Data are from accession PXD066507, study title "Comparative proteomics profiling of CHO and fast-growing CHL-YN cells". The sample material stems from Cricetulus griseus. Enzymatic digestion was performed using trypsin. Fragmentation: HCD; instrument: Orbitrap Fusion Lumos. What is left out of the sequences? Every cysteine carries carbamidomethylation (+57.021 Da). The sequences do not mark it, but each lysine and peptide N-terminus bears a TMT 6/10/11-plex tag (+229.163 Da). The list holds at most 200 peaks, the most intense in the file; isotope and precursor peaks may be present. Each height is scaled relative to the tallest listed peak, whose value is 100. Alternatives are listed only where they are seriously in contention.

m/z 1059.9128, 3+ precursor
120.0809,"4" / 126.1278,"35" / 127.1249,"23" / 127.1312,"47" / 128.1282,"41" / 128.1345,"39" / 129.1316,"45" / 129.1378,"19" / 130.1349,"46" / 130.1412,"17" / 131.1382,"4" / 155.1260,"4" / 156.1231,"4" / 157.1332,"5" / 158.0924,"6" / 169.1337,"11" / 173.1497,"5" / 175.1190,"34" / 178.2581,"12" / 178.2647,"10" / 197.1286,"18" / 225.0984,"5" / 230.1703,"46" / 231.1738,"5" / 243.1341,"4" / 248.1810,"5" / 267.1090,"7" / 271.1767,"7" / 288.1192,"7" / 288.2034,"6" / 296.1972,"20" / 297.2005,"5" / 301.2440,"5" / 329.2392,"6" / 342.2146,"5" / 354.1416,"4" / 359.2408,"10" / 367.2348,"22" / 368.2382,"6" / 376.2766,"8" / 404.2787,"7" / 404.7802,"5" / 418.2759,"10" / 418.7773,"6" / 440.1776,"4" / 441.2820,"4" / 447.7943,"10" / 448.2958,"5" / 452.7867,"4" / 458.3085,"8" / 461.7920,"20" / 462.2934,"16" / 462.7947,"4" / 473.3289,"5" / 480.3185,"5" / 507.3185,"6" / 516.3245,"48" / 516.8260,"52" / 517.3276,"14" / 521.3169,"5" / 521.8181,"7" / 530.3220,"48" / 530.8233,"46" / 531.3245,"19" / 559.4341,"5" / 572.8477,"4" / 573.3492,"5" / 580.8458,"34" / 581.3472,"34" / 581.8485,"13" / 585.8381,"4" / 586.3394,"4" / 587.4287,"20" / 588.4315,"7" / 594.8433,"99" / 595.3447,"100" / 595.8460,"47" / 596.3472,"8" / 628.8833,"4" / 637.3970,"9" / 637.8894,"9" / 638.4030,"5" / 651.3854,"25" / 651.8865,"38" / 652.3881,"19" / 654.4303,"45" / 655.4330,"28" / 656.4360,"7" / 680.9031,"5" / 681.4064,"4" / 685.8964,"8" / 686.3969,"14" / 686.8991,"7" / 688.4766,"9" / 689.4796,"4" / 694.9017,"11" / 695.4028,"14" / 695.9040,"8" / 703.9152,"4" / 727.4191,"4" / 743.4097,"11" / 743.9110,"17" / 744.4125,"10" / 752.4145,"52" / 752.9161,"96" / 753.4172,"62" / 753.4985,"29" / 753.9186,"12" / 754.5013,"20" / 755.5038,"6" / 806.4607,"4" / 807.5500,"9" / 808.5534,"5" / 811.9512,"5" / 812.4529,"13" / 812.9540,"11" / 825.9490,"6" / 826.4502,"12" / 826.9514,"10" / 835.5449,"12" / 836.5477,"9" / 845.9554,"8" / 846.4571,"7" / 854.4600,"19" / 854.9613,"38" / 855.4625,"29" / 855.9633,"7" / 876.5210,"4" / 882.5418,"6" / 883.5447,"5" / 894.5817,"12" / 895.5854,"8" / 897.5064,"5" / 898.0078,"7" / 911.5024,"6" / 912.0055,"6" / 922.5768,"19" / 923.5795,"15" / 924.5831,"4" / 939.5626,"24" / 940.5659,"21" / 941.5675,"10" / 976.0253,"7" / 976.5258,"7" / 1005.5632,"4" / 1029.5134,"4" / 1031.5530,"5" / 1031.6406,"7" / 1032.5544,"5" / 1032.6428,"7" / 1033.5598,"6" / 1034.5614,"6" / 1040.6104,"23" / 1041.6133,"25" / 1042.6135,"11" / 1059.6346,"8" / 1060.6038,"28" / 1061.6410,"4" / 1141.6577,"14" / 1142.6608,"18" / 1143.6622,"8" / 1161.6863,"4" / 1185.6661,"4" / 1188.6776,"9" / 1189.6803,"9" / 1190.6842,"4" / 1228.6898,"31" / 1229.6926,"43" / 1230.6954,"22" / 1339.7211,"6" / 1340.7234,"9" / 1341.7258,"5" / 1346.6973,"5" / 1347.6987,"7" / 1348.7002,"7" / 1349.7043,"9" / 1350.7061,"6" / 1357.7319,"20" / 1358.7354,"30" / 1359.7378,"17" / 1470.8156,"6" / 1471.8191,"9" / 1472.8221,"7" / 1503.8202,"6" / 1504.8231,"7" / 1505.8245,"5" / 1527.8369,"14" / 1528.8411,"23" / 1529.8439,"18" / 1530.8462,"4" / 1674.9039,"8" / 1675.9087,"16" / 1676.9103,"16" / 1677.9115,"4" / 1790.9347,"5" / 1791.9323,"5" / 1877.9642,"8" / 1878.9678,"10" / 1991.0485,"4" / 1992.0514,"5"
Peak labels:
b6^2+ isotope: 595.3447
b6^2+: 594.8433
b9^2+: 752.4145
b5^2+: 530.3220
b6^2+ 2nd isotope: 595.8460
tag reporter: 127.1312
tag reporter: 130.1349
b5^2+ isotope: 530.8233
tag ion: 230.1703
y6: 654.4303
tag reporter: 129.1316
y12 isotope: 1229.6926
tag reporter: 128.1282
tag reporter: 128.1345
b7^2+ isotope: 651.8865
b11^2+ isotope: 854.9613
tag reporter: 126.1278
y1: 175.1190
y12: 1228.6898
y13 isotope: 1358.7354
y7: 753.4985
b11^2+ 2nd isotope: 855.4625
y6 isotope: 655.4330
y10 isotope: 1041.6133
b7^2+: 651.3854
y9: 939.5626
tag reporter: 127.1249
y15 isotope: 1528.8411
y10: 1040.6104
internal PVVA: 367.2348
y12 2nd isotope: 1230.6954
y9 isotope: 940.5659
y7 isotope: 754.5013
y13: 1357.7319
b1: 587.4287
internal VPV: 296.1972
b4^2+: 461.7920
tag reporter: 129.1378
b7^2+ 2nd isotope: 652.3881
b5^2+ 2nd isotope: 531.3245
b11^2+: 854.4600
b4: 922.5768
internal VP: 197.1286
y15 2nd isotope: 1529.8439
y11 isotope: 1142.6608
tag reporter: 130.1412
y13 2nd isotope: 1359.7378
b9-H2O^2+ isotope: 743.9110
b4^2+ isotope: 462.2934
b4 isotope: 923.5795
b8^2+ isotope: 695.4028
y11: 1141.6577
y15: 1527.8369
b3: 835.5449
a4: 894.5817
b9-H2O^2+: 743.4097
internal VP-CO: 169.1337
y10 2nd isotope: 1042.6135
b8^2+: 694.9017
y3: 359.2408
y9 2nd isotope: 941.5675
b9-H2O^2+ 2nd isotope: 744.4125
b3^2+: 418.2759
b6 isotope: 1189.6803
y13-H2O isotope: 1340.7234
y14 isotope: 1471.8191
a3: 807.5500
b2: 688.4766
y6-NH3: 637.3970
b6: 1188.6776
b3 isotope: 836.5477
a4 isotope: 895.5854
y4: 458.3085
y16: 1674.9039
b8-H2O^2+: 685.8964
y11 2nd isotope: 1143.6622
b8^2+ 2nd isotope: 695.9040
b6^2+ 3rd isotope: 596.3472
b11^2+ 3rd isotope: 855.9633
internal TGE: 288.1192
y6 2nd isotope: 656.4360
b9 isotope: 1504.8231
y2-NH3: 271.1767
internal HE: 267.1090
y14 2nd isotope: 1472.8221
b1 isotope: 588.4315
internal PVVA isotope: 368.2382
b3^2+ isotope: 418.7773
y13-H2O: 1339.7211
b9: 1503.8202
b10^2+: 825.9490
y14: 1470.8156
y8: 882.5418
y7 2nd isotope: 755.5038
y2: 288.2034
y1-NH3: 158.0924
a1: 559.4341
b5-H2O^2+: 521.3169
a3 isotope: 808.5534
tag ion isotope: 231.1738
internal PVVAI: 480.3185
y13-H2O 2nd isotope: 1341.7258
internal SH: 225.0984
b9 2nd isotope: 1505.8245
internal VPV isotope: 297.2005
y6-NH3 isotope: 638.4030
y3-NH3: 342.2146
y8 isotope: 883.5447
b4 2nd isotope: 924.5831
imm. F: 120.0809
b6 2nd isotope: 1190.6842
b4^2+ 2nd isotope: 462.7947
b6-H2O^2+ isotope: 586.3394
internal SHE: 354.1416
b2 isotope: 689.4796
internal EL: 243.1341
y4-NH3: 441.2820
tag reporter: 131.1382
b6-H2O^2+: 585.8381
b4-H2O^2+: 452.7867
y15 3rd isotope: 1530.8462
Best candidate: KTFSHELSDFGLESTTGEVPVVAIR - very high
Modifications: only the fixed ones; Calculated mass: 3176.7123 Da; Precursor error: +1.3 ppm; Share of listed intensity explained: 71%; Neutral mass: 3176.717 Da; Order not fixed by the main ion series: P20-V21